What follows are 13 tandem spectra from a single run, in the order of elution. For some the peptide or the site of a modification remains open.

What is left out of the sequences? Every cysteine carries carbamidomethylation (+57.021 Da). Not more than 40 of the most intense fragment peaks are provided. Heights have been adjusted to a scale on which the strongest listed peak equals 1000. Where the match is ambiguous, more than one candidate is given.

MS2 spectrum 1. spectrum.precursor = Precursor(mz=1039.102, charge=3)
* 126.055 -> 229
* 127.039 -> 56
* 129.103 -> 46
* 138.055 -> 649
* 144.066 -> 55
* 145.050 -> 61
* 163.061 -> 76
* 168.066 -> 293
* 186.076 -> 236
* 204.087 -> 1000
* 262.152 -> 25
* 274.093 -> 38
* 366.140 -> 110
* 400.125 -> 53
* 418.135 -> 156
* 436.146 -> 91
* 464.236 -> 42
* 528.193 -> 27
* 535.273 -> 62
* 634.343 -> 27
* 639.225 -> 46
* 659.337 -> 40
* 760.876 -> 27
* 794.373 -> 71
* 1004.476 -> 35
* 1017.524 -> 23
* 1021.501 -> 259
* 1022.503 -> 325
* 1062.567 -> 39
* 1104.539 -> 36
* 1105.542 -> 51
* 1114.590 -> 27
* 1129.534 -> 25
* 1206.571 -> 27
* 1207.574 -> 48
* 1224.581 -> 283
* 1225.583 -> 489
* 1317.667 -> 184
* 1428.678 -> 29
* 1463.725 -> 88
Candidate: NICVATSEK carrying about 2093 Da of N-glycan of unsettled composition, taking the precursor as the M+1 isotope peak, probability 0.90
Annotated peaks: 464.236 y4+; 535.273 y5+; 634.343 y6+; 794.373 y7+; 129.103 y1-H2O+; 138.055 HexNAc fragment; 144.066 HexNAc fragment; 168.066 HexNAc-2H2O; 186.076 HexNAc-H2O; 204.087 HexNAc; 366.140 HexHexNAc; 528.193 Hex2HexNAc; 1021.501 Y0+; 1224.581 Y1+; 1022.503 Y0+ isotope

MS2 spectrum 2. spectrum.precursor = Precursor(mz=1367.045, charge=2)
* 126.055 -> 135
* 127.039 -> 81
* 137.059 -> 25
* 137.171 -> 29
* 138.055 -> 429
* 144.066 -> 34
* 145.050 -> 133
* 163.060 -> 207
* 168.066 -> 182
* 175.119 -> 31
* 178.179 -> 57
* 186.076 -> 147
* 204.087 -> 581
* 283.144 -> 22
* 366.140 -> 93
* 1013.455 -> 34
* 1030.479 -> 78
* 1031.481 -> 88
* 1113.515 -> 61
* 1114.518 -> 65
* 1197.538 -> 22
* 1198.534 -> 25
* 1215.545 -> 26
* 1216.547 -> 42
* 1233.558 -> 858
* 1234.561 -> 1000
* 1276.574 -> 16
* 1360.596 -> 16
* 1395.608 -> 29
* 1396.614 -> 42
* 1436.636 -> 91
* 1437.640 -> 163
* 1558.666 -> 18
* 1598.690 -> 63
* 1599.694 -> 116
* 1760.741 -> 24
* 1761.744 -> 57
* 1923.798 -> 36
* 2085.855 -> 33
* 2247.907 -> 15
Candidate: no reliable match

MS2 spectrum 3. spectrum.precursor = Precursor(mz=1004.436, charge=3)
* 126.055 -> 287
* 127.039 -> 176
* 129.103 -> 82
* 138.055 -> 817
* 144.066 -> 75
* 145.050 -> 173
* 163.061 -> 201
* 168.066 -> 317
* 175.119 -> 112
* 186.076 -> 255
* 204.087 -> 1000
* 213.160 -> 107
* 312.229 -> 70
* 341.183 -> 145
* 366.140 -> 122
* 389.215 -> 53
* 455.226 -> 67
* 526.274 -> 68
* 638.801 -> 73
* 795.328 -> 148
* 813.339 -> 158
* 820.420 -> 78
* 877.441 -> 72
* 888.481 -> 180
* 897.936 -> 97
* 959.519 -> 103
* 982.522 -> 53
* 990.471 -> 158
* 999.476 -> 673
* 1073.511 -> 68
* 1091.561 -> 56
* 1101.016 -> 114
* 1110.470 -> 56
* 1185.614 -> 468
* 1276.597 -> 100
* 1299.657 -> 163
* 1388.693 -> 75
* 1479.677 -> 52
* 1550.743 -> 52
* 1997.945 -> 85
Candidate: EDNPDKNPEAPLN(HexNAc2Hex5)VSR, probability 0.90
Modifications: an N-glycan of composition HexNAc2Hex5 on N13
Annotated peaks: 175.119 y1+; 982.522 y9+; 813.339 b7+; 1110.470 b10+; 795.328 b7-H2O+; 138.055 HexNAc fragment; 144.066 HexNAc fragment; 168.066 HexNAc-2H2O; 186.076 HexNAc-H2O; 204.087 HexNAc; 366.140 HexHexNAc; 897.936 Y0++; 999.476 Y1++; 1101.016 Y2++; 1997.945 Y1+; 341.183 internal-PDK; 455.226 internal-NPDK

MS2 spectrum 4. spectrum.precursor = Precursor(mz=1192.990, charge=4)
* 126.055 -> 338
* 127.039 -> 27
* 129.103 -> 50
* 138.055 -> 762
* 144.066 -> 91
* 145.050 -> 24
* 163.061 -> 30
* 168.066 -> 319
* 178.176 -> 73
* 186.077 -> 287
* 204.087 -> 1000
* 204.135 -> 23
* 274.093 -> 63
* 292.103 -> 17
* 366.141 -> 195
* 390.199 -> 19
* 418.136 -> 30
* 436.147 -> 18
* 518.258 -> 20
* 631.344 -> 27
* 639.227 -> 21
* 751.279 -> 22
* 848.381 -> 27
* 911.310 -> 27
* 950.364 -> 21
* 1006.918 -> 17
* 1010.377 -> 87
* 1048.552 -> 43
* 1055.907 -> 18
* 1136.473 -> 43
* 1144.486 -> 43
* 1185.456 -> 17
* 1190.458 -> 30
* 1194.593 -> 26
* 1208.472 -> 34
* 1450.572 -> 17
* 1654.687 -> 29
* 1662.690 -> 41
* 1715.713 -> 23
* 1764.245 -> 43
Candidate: MGCQHHCVPTPSGPTCYCNSSFQLQADGK plus an N-glycan near 1445 Da; its composition is open, probability 0.90
Annotated peaks: 204.135 y2+; 390.199 y4+; 518.258 y5+; 631.344 y6+; 751.279 b6+; 911.310 b7+; 1010.377 b8+; 1208.472 b10+; 129.103 y1-H2O+; 1190.458 b10-H2O+; 138.055 HexNAc fragment; 144.066 HexNAc fragment; 168.066 HexNAc-2H2O; 186.077 HexNAc-H2O; 204.087 HexNAc; 366.141 HexHexNAc; 1662.690 Y0++; 1764.245 Y1++

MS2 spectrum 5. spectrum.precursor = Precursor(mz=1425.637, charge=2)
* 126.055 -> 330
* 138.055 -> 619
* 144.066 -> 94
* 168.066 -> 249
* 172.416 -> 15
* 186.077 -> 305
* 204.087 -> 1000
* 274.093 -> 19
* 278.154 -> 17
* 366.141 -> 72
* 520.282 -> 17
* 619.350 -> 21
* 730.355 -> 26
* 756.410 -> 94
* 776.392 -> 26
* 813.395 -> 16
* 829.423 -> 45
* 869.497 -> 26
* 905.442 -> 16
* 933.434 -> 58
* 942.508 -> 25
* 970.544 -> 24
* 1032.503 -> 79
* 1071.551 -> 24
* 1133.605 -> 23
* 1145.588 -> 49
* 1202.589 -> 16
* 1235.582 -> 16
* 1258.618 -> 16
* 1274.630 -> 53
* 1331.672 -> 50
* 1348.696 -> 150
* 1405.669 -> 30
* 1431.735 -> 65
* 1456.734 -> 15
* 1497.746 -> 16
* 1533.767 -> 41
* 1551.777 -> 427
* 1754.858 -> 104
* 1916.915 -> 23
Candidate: TN(HexNAc5Hex3)YTLHVIEMK, probability 0.90
Modifications: an N-glycan of composition HexNAc5Hex3 on N2
Annotated peaks: 278.154 y2+; 520.282 y4+; 619.350 y5+; 756.410 y6+; 869.497 y7+; 970.544 y8+; 1133.605 y9+; 730.355 b6+; 829.423 b7+; 942.508 b8+; 1071.551 b9+; 1202.589 b10+; 138.055 HexNAc fragment; 144.066 HexNAc fragment; 168.066 HexNAc-2H2O; 186.077 HexNAc-H2O; 204.087 HexNAc; 366.141 HexHexNAc; 776.392 Y1++; 1348.696 Y0+; 1551.777 Y1+; 1754.858 Y2+; 1916.915 Y3+

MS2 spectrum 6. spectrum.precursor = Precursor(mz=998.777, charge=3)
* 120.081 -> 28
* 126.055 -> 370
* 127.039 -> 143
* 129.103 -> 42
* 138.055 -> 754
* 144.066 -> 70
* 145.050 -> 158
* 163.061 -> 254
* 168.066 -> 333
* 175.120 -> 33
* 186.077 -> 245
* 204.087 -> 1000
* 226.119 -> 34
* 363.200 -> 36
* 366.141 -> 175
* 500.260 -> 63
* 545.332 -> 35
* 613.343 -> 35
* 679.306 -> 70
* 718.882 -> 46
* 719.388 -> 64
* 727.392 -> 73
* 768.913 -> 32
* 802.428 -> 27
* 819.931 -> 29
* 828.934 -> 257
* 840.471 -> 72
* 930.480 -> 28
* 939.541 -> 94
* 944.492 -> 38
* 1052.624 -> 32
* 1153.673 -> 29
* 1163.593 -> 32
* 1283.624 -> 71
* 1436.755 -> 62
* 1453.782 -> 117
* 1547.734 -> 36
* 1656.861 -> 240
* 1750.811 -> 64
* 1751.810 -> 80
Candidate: GN(HexNAc2Hex7)ETIVNLIHSTR, probability 0.90
Modifications: an N-glycan of composition HexNAc2Hex7 on N2
Annotated peaks: 175.120 y1+; 363.200 y3+; 500.260 y4+; 613.343 y5+; 840.471 y7+; 939.541 y8+; 1052.624 y9+; 1153.673 y10+; 138.055 HexNAc fragment; 144.066 HexNAc fragment; 168.066 HexNAc-2H2O; 186.077 HexNAc-H2O; 204.087 HexNAc; 366.141 HexHexNAc; 727.392 Y0++; 828.934 Y1++; 930.480 Y2++; 1453.782 Y0+; 1656.861 Y1+

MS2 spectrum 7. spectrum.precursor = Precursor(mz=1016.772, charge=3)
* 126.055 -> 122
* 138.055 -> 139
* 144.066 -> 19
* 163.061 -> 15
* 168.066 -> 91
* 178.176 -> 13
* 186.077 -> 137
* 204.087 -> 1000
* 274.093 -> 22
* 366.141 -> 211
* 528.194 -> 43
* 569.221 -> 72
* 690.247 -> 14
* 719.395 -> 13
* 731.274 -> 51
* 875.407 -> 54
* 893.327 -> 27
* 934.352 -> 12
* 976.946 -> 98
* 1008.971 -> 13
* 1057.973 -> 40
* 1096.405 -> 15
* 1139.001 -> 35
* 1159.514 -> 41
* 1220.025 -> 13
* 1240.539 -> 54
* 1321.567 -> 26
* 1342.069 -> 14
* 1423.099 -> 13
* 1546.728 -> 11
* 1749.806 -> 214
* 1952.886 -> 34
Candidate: none found

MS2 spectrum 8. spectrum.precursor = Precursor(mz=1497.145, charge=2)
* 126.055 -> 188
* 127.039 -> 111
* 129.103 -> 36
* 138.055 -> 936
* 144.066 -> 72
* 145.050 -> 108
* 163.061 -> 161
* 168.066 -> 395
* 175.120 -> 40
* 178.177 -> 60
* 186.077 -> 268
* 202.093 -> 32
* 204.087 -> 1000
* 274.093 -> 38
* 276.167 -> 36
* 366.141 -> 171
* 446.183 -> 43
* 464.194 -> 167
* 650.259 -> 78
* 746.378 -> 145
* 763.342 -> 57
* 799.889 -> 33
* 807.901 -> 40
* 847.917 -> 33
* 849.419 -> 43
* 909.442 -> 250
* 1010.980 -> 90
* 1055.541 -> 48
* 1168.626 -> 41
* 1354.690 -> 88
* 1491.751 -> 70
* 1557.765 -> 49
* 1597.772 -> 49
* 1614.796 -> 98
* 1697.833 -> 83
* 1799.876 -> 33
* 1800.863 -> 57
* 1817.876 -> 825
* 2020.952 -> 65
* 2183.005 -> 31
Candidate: YYHGELSYLN(HexNAc2Hex6)VTR, probability 0.90
Modifications: an N-glycan of composition HexNAc2Hex6 on N10
Annotated peaks: 175.120 y1+; 276.167 y2+; 464.194 b3+; 650.259 b5+; 763.342 b6+; 446.183 b3-H2O+; 138.055 HexNAc fragment; 144.066 HexNAc fragment; 168.066 HexNAc-2H2O; 186.077 HexNAc-H2O; 204.087 HexNAc; 366.141 HexHexNAc; 807.901 Y0++; 909.442 Y1++; 1010.980 Y2++; 1614.796 Y0+; 1817.876 Y1+; 2020.952 Y2+; 2183.005 Y3+

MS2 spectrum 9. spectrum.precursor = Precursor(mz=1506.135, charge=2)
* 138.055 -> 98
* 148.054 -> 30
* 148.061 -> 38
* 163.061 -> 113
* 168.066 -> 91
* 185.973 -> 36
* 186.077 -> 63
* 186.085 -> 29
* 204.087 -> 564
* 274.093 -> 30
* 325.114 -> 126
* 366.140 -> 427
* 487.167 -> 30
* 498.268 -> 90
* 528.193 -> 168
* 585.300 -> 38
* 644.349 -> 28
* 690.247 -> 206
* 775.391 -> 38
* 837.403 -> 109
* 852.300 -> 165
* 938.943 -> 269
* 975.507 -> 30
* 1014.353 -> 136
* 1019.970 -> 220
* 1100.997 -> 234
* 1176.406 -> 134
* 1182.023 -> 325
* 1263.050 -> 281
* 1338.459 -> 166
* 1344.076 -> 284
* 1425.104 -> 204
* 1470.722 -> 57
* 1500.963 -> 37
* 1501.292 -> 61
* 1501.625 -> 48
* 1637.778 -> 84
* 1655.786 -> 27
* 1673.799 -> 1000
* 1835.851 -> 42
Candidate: FANYSIMNLQNR carrying about 1541 Da of N-glycan of unsettled composition, probability 0.90
Annotated peaks: 644.349 y5+; 775.391 y6+; 975.507 y8+; 138.055 HexNAc fragment; 168.066 HexNAc-2H2O; 186.077 HexNAc-H2O; 204.087 HexNAc; 366.140 HexHexNAc; 528.193 Hex2HexNAc; 837.403 Y1++; 938.943 Y2++; 1019.970 Y3++; 1100.997 Y4++; 1182.023 Y5++; 1470.722 Y0+; 1673.799 Y1+

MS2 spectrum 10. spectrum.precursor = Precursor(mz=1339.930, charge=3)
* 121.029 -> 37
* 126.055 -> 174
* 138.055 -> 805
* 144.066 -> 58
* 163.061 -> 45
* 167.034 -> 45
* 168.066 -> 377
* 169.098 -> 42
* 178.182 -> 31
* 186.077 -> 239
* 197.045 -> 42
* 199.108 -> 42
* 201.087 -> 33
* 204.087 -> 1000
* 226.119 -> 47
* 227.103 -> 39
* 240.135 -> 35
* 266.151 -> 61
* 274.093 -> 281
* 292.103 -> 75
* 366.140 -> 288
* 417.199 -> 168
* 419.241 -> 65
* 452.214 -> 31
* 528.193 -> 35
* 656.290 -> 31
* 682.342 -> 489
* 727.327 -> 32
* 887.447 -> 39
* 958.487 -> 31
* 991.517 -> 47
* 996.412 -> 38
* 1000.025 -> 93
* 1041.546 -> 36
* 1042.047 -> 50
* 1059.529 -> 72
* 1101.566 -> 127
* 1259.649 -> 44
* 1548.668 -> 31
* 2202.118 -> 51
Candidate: VGVNKN(HexNAc3Hex6Fuc1NeuAc1)QTVTATFGYPFR, probability 0.90
Modifications: an N-glycan of composition HexNAc3Hex6Fuc1NeuAc1 on N6
Annotated peaks: 419.241 y3+; 887.447 y7+; 958.487 y8+; 1059.529 y9+; 1259.649 y11+; 138.055 HexNAc fragment; 144.066 HexNAc fragment; 168.066 HexNAc-2H2O; 186.077 HexNAc-H2O; 204.087 HexNAc; 274.093 NeuAc-H2O; 292.103 NeuAc; 366.140 HexHexNAc; 528.193 Hex2HexNAc; 1000.025 Y0++; 1101.566 Y1++; 2202.118 Y1+

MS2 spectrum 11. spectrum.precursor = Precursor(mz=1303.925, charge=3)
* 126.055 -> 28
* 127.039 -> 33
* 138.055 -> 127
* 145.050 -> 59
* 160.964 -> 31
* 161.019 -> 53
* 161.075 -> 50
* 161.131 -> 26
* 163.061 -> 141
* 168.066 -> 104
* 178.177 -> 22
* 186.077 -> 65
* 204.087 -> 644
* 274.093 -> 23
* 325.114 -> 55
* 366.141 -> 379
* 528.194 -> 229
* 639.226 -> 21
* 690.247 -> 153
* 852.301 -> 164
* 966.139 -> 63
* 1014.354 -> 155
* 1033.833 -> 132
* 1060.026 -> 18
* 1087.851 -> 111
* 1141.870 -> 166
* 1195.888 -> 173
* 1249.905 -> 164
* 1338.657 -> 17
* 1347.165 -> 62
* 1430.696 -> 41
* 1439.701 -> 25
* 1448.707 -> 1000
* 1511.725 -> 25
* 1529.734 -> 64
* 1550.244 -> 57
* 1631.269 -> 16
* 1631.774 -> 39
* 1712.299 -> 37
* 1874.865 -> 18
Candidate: no confident match

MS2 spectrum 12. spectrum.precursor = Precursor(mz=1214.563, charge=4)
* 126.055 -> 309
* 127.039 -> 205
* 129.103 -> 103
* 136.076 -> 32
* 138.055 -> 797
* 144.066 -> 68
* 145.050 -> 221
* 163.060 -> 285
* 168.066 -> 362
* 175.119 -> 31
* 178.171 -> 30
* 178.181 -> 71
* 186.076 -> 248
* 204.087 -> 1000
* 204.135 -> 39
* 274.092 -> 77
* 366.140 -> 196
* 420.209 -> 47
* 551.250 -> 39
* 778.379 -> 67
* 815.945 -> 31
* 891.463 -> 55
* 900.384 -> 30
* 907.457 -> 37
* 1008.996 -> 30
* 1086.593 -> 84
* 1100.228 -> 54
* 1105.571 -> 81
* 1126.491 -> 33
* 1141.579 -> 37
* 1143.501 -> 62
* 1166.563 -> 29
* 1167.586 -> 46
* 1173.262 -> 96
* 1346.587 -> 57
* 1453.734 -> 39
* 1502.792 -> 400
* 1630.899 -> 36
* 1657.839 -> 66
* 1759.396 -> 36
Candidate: NGTHFDIDKDPLVTMKPGSGTLVINIMSEGK carrying about 1541 Da of N-glycan of unsettled composition, probability 0.90
Annotated peaks: 204.135 y2+; 420.209 y4+; 551.250 y5+; 778.379 y7+; 891.463 y8+; 1502.792 y15+; 1630.899 y16+; 815.945 y16++; 1086.593 y21++; 900.384 b8+; 1143.501 b10+; 129.103 y1-H2O+; 1126.491 b10-NH3+; 138.055 HexNAc fragment; 144.066 HexNAc fragment; 168.066 HexNAc-2H2O; 186.076 HexNAc-H2O; 204.087 HexNAc; 366.140 HexHexNAc; 1105.571 Y0+++; 1173.262 Y1+++; 1657.839 Y0++; 1759.396 Y1++

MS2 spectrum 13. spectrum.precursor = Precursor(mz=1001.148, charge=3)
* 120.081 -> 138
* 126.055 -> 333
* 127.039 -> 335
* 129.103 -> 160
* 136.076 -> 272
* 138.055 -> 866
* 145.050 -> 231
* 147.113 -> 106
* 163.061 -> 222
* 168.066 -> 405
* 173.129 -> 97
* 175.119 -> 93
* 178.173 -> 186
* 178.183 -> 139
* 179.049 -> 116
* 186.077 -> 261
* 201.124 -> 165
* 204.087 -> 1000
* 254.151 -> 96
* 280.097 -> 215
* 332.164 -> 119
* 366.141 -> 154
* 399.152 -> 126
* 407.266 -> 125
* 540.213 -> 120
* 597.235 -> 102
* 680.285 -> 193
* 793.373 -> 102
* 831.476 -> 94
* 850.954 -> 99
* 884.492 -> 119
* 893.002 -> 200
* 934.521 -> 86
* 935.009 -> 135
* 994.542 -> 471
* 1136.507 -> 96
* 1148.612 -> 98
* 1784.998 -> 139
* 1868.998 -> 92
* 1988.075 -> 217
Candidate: LSALDNLLN(HexNAc2Hex5)HSSIFLK, probability 0.90
Modifications: an N-glycan of composition HexNAc2Hex5 on N9
Annotated peaks: 147.113 y1+; 407.266 y3+; 831.476 y7+; 201.124 b2+; 129.103 y1-H2O+; 254.151 b3-H2O+; 173.129 a2+; 138.055 HexNAc fragment; 168.066 HexNAc-2H2O; 186.077 HexNAc-H2O; 204.087 HexNAc; 366.141 HexHexNAc; 893.002 Y0++; 994.542 Y1++; 1784.998 Y0+; 1988.075 Y1+; 120.081 F immonium

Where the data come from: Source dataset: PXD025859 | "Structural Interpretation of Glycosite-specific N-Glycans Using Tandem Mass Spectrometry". The sample: organism: Mus musculus; material: brain; treatment: untreated; extract: MAX glycopeptide enrichment. Digestion enzyme: trypsin. The instrument in this experiment was Orbitrap Fusion Lumos; ions were fragmented by HCD.